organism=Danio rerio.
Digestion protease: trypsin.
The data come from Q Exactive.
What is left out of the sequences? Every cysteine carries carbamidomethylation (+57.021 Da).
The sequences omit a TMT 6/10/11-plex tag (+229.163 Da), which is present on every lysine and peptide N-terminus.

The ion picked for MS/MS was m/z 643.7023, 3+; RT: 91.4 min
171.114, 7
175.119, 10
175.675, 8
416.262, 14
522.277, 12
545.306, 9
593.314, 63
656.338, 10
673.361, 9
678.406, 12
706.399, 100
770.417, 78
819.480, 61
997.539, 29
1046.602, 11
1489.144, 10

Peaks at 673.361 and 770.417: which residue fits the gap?
Measured gap 97.056 versus residue mass 97.053: a match to proline (P).

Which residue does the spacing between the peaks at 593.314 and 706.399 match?
The distance between the peaks is 113.085, which fits the residue mass of leucine or isoleucine (L/I), 113.084.

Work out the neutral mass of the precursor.
Subtract 1.00728 from the m/z and multiply the result by 3: 1928.085 Da.

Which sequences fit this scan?
* YEALLLGGLPQEGLAR - 99%

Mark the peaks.
b4 706.399 | y7 770.417 | b3 593.314 | b5 819.480 | y10 997.539 | y4 416.262 | b2 522.277 | a4 678.406 | b8 1046.602 | y6-NH3 656.338 | y1 175.119 | y6 673.361 | y5 545.306 | int(LG) 171.114

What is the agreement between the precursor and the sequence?
Against the calculated m/z of 643.7051, the error is -4.3 ppm.

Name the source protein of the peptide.
Vitellogenin 6 precursor (vtg6, A0A8M1NG90), residues 45 to 60; the same sequence is also encoded elsewhere (other genes: 5).

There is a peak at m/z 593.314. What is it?
It is b3 at m/z 593.314: the first 3 residues (YEA), charge 1+.